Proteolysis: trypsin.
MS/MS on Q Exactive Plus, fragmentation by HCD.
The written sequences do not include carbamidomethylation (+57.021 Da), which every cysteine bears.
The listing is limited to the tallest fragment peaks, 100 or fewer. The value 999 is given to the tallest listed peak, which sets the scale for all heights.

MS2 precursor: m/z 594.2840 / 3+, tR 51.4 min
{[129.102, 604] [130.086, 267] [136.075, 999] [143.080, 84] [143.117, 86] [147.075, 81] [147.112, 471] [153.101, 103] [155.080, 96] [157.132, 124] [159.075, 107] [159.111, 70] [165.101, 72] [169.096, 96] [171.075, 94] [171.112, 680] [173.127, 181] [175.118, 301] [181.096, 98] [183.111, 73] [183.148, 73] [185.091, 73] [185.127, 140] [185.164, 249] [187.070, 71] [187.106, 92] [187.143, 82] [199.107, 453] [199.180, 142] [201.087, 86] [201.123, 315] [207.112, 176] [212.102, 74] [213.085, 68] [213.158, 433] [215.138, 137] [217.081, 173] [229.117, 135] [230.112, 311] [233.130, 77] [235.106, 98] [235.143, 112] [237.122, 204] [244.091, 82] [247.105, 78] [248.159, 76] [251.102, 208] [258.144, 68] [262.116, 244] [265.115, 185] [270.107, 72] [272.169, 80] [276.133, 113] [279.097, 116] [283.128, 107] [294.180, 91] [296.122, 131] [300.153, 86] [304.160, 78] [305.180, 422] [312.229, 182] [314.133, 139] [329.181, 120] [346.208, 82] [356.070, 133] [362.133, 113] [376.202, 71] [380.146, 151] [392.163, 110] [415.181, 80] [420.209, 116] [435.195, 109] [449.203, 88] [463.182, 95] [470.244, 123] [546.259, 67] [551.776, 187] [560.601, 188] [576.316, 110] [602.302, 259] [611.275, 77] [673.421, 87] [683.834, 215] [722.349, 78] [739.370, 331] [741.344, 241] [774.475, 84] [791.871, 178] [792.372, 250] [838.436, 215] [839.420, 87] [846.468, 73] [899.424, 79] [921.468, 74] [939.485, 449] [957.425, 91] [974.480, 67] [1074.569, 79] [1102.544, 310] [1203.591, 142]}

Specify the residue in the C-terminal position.
K, lysine.

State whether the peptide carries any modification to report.
No modification to report.

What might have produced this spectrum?
TPTDYTYTVYRDGTK [99%]

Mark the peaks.
129.102: y1-H2O
130.086: y1-NH3
136.075: imm Y
147.112: y1
159.075: int(GT)
171.112: a2
173.127: int(TV-CO)
181.096: b2-H2O
183.111: int(TV-H2O)
199.107: b2
201.123: int(TV)
217.081: int(TD)
237.122: int(YT-CO)
247.105: int(YT-H2O)
248.159: y2
251.102: int(DY-CO)
265.115: int(YT)
279.097: int(DY)
296.122: int(PTD-H2O)
300.153: b3
305.180: y3
314.133: int(PTD)
362.133: int(TDY-H2O)
380.146: int(TDY)
415.181: b4
420.209: y4
435.195: int(YRD)
470.244: y8++
551.776: y9++
560.601: y14+++
576.316: y5
602.302: y10++
683.834: y11++
722.349: y6-NH3
739.370: y6
741.344: y12++
791.871: y13++
792.372: y13++ 13C
838.436: y7
921.468: y8-H2O
939.485: y8
1102.544: y9
1203.591: y10